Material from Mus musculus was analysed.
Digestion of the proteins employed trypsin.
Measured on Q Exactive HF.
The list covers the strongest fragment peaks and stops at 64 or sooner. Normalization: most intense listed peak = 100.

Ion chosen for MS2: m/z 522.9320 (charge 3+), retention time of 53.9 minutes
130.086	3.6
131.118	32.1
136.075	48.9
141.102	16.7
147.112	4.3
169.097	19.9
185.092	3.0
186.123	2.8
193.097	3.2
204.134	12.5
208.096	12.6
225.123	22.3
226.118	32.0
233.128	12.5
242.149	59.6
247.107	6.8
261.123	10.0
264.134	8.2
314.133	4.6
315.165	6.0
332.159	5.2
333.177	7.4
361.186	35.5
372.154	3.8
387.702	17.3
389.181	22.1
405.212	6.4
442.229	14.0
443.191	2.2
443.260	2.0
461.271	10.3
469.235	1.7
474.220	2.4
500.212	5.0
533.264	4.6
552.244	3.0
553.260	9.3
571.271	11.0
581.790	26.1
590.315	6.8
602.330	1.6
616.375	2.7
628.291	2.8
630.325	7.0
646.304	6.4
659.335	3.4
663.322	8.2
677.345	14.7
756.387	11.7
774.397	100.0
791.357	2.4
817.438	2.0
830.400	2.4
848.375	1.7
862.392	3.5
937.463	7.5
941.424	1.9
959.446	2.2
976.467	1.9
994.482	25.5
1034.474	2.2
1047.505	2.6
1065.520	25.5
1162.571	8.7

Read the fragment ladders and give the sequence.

The uncharged mass of the precursor at m/z 522.9320 (3+) is 1565.774 Da.

y series read C-terminus first; origin at water plus a proton (19.018):
y1 147.112: +128.094 = K
y2 204.134: +57.022 = G
y3 333.177: +129.043 = E
y4 461.271: +128.094 = K
y5 590.315: +129.044 = E
y6 677.345: +87.030 = S
y7 774.397: +97.052 = P
y8 937.463: +163.066 = Y
y9 994.482: +57.019 = G
y10 1065.520: +71.038 = A
y11 1162.571: +97.051 = P
Interval from the last y ion to the full peptide (MH+): 404.21 = a gap that this step does not resolve

With a proton (1.007) as the starting point, the b ladder from the N-terminus reads:
b2 242.149: +241.142 = possibly L/I + Q (order not shown)
b3 405.212: +163.063 = Y
b 630.325: +225.113 = possibly P + Q (order not shown)

Reading, N- to C-terminus: [241.142]YPAGYPSEKEGK (unresolved stretches are given as masses).

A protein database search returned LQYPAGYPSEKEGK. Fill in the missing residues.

LQ weighs 241.143, for the gap of 241.142.
The peptide's calculated mass is 1565.773 Da.

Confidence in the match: 0.99
Assignments: y1-NH3 (130.086); immonium Y (136.075); int(PA-CO) (141.102); y1 (147.112); int(PA) (169.097); int(PS) (185.092); y2-H2O (186.123); y2 (204.134); b2-NH3 (225.123); int(PAG) (226.118); int(YP-CO) (233.128); b2 (242.149); int(YP) (261.123); int(PSE) (314.133); y3-H2O (315.165); int(YPA) (332.159); y3 (333.177); y7++ (387.702); int(QYP) (389.181); b3 (405.212); int(PSEK) (442.229); y4-H2O (443.260); y4 (461.271); y8++ (469.235); int(SEKE) (474.220); y10++ (533.264); int(PSEKE) (571.271); y11++ (581.790); y5 (590.315); a6 (602.330); int(PSEKEG) (628.291); b6 (630.325); y6-H2O (659.335); y12++ (663.322); y6 (677.345); y7-H2O (756.387); y7 (774.397); y8 (937.463); y9-H2O (976.467); y9 (994.482); y10-H2O (1047.505); y10 (1065.520); y11 (1162.571)